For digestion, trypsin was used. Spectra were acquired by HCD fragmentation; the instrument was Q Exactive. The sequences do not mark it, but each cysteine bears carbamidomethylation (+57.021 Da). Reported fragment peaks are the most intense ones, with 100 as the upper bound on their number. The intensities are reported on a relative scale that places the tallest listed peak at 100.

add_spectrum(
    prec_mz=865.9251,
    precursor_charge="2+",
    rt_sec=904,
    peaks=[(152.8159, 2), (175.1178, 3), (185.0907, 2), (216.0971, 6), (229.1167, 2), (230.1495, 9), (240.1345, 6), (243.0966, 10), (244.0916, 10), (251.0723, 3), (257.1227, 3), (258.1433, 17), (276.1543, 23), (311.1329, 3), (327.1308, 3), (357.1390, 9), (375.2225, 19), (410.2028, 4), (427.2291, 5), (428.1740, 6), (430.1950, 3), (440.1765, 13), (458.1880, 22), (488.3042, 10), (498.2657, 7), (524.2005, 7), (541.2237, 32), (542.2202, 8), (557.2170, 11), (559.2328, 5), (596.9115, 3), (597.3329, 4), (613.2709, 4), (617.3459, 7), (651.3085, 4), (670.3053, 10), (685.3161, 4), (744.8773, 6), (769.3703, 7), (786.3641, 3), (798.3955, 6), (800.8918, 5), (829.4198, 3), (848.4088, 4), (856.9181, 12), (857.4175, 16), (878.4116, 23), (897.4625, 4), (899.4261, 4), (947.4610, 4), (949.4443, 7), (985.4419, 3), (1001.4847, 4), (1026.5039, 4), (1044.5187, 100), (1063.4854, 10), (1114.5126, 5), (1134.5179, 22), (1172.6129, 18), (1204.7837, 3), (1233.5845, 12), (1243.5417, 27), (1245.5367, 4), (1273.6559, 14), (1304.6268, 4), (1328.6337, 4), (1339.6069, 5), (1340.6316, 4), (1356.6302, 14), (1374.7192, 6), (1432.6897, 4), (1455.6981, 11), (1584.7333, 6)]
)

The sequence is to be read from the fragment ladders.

The neutral mass of the precursor (m/z 865.9251, 2+) is 1729.836 Da.

Starting from water plus a proton (19.018), the y series reads from the C-terminus:
y2 276.1543: +257.1365 = maybe E + K, or R + T; order not shown
y3 375.2225: +99.0682 = V
y4 488.3042: +113.0817 = L/I
y5 617.3459: +129.0417 = E
y ion 947.4610: +330.1151 = an unassigned stretch
y ion 1044.5187: +97.0577 = P
y ion 1172.6129: +128.0942 = K
y ion 1273.6559: +101.0430 = T
y ion 1374.7192: +101.0633 = T
From the last y ion to the whole peptide (MH+): 356.12 = an unassigned stretch

b series, N-terminal residue first, counted from a proton (1.007):
b2 243.0966: +242.0893 = maybe N + Q; order not shown
b3 357.1390: +114.0424 = N
b4 458.1880: +101.0490 = T
b5 559.2328: +101.0448 = T
b ion 985.4419: +426.2091 = an unassigned stretch
b ion 1243.5417: +258.0998 = a gap consistent with E + E
b ion 1356.6302: +113.0885 = L/I
b ion 1455.6981: +99.0679 = V
b ion 1584.7333: +129.0352 = E
The whole peptide (MH+ - H2O) lies 128.10 above the last b ion, matching K

Between the cleavages of b 985.4419 and y 947.4610, by the precursor mass: 201.05 = an unassigned stretch
Between the cleavages of b 985.4419 and y 617.3459, by the precursor mass: 129.06 = E

From these steps alone: [242.0893 Da]NTTKP[201.05 Da]EELVEK. Any L could be I.

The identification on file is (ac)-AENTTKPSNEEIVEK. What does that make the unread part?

(ac)-AE accounts for the 242.0893 gap (calc. 242.090).
SN accounts for the 201.05 gap (calc. 201.075).
Its calculated mass is 1729.837 Da, and the precursor gives 1729.836.

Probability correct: 99%
Peaks accounted for: y9+ at 1044.5187, b5-H2O+ at 541.2237, b11+ at 1243.5417, y2+ at 276.1543, b4+ at 458.1880, y3+ at 375.2225, y10+ at 1172.6129, y2-H2O+ at 258.1433, precursor-NH3++ at 857.4175, y11+ at 1273.6559, b12+ at 1356.6302, b4-H2O+ at 440.1765, precursor-H2O++ at 856.9181, int. PSNEE at 557.2170, b13+ at 1455.6981, b6-NH3+ at 670.3053, b2+ at 243.0966, y4+ at 488.3042, int. EN at 244.0916, int. TK at 230.1495, b3+ at 357.1390, y5+ at 617.3459, b14+ at 1584.7333, y12+ at 1374.7192, int. PSNE at 428.1740, y13++ at 744.8773, int. NT at 216.0971, b12-NH3+ at 1339.6069, y14-NH3++ at 800.8918, b5+ at 559.2328, b10+ at 1114.5126, int. KPSN at 427.2291, y8+ at 947.4610, y9-H2O+ at 1026.5039, a12+ at 1328.6337, b11-H2O++ at 613.2709, b9+ at 985.4419, a4+ at 430.1950, int. PS at 185.0907, int. VE at 229.1167